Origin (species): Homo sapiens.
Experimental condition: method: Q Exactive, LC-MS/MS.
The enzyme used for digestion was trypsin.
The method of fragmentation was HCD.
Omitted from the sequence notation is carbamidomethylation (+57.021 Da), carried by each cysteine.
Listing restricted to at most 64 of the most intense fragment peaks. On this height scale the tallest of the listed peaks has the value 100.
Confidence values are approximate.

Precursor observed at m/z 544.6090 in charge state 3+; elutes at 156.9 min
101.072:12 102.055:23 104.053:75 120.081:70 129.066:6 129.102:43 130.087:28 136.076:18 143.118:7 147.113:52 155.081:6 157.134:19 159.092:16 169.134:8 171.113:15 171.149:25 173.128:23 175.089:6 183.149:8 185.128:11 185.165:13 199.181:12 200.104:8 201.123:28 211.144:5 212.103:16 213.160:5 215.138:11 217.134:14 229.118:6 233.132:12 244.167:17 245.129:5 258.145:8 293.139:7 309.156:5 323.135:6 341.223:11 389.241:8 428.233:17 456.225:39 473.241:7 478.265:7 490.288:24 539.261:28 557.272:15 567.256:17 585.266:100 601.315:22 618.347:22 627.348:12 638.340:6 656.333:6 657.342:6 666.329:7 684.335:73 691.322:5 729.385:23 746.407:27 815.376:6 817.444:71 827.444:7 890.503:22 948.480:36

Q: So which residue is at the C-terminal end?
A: That is lysine (K).

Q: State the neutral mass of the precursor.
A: Mass (neutral) 1630.805 Da, computed as (m/z − 1.00728) × 3.

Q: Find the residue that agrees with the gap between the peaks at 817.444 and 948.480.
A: The observed gap, 131.036, agrees with the residue mass of methionine (M), 131.040.

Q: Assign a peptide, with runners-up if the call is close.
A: PGGPFEVMAQQTLEK
Confidence: firm

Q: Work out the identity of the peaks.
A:
- 147.113: y1
- 389.241: y3
- 490.288: y4
- 618.347: y5
- 746.407: y6
- 817.444: y7
- 948.480: y8
- 155.081: b2
- 212.103: b3
- 309.156: b4
- 456.225: b5
- 585.266: b6
- 684.335: b7
- 815.376: b8
- 129.102: y1-H2O
- 130.087: y1-NH3
- 258.145: y2-H2O
- 601.315: y5-NH3
- 729.385: y6-NH3
- 567.256: b6-H2O
- 666.329: b7-H2O
- 428.233: a5
- 557.272: a6
- 200.104: int(AQ)
- 201.123: int(EV-CO)
- 215.138: int(TL)
- 217.134: int(PF-CO)
- 229.118: int(EV)
- 245.129: int(PF)
- 473.241: int(PFEV)
- 101.072: Imm-Q
- 102.055: Imm-E
- 104.053: Imm-M
- 120.081: Imm-F